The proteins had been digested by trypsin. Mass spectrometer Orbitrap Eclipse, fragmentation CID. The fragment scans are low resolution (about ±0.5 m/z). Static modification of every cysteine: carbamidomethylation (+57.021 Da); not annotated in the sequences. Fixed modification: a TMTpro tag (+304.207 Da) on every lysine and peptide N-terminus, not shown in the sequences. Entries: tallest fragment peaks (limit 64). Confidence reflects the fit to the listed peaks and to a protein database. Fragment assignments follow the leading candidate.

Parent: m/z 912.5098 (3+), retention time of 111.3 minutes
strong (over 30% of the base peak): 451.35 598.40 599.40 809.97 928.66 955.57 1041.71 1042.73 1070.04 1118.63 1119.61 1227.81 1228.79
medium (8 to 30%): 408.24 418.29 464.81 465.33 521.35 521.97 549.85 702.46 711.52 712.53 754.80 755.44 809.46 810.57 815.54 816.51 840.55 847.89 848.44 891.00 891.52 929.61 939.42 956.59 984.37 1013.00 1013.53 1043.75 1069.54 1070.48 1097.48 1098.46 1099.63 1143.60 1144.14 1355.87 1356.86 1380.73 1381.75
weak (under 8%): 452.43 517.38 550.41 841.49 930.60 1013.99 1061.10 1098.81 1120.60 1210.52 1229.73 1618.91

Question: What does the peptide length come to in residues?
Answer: The peptide has 18 residues.

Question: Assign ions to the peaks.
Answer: 451.35 is y1 +K, 598.40 is y2 +F, 711.52 is y3 +I, 840.55 is y4 +E, 955.57 is y5 +D, 1118.63 is y6 +Y, 1380.73 is y8 +DF, 754.80 is y9++ +Q, 847.89 is y11++ +GE, 418.29 is b1 +I, 517.38 is b2 +V, 702.46 is b4 +AN, 815.54 is b5 +L, 928.66 is b6 +L, 464.81 is b6++, 1041.71 is b7 +L, 521.35 is b7++, 1098.81 is b8 +G, 549.85 is b8++, 1227.81 is b9 +E, 1355.87 is b10 +Q, 809.46 is b12++ +DF, 891.00 is b13++ +Y, 1013.00 is b15++ +DE, 1070.04 is b16++ +I, 1143.60 is b17++ +F, 452.43 is y1 13C, 599.40 is y2 13C, 712.53 is y3 13C, 816.51 is b5 13C, 841.49 is y4 13C, 929.61 is b6 13C, 956.59 is y5 13C, 1042.73 is b7 13C, 1119.61 is y6 13C, 1228.79 is b9 13C, 1356.86 is b10 13C, 1381.75 is y8 13C

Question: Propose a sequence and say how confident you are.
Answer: {"IVANLLLGEQDFYDEIFK": "99%"}

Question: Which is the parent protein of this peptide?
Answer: Multifunctional 2-oxoglutarate metabolism enzyme (KY5_5413c, A0A291QFE9), residues 369 to 386.